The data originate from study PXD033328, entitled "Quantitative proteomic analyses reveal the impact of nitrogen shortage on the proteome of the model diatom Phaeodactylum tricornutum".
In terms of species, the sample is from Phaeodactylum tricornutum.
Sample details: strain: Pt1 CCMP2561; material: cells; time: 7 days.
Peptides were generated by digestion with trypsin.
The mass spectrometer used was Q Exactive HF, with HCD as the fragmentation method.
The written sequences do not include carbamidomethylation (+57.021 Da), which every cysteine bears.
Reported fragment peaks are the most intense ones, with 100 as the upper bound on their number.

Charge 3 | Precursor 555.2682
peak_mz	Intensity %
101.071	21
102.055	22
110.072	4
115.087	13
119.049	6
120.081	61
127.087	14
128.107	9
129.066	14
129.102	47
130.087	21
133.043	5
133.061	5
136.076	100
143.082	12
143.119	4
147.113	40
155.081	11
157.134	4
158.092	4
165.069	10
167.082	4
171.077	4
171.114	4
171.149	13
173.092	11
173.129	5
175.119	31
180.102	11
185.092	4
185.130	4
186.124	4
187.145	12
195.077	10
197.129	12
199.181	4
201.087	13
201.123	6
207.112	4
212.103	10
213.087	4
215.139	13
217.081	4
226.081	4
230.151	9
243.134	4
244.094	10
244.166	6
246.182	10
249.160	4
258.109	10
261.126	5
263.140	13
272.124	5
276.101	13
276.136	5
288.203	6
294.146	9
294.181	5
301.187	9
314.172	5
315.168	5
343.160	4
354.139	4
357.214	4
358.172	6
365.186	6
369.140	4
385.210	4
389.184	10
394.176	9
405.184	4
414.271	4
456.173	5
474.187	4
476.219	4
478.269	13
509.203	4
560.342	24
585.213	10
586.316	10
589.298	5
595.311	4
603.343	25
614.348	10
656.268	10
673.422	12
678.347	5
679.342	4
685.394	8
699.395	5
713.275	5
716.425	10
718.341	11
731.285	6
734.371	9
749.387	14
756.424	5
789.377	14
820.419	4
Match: ETDQEQIAAAELAM[Oxidation]K
How sure: almost certain, 99%
Could also be: -
Mods: oxidation on M14; Elemental formula: C68H114N18O28S; Intensity explained: 27%; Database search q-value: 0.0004; Protein match: Aminopeptidase N (PTTT1_LOCUS22163, A0A8J9S8T6); Taxon: Phaeodactylum tricornutum; Measured neutral mass: 1662.783 Da
Peak identities: y1-H2O = 129.102, y1 = 147.113, a1 = 102.055, imm(Q) = 101.071, y1-NH3 = 130.087, y7 = 749.387, y4 = 478.269, y6-CH4SO = 614.348, b5-H2O = 585.213, y3-CH4SO = 301.187, y2 = 294.146, y2-CH4SO = 230.151, y3 = 365.186, b6 = 731.285, y6 = 678.347, y8-CH4SO = 756.424, y5-H2O = 589.298, y2-H2O = 276.136, b6-H2O = 713.275, b4-H2O = 456.173, b4 = 474.187, y4-CH4SO = 414.271, y8 = 820.419, b2-H2O = 213.087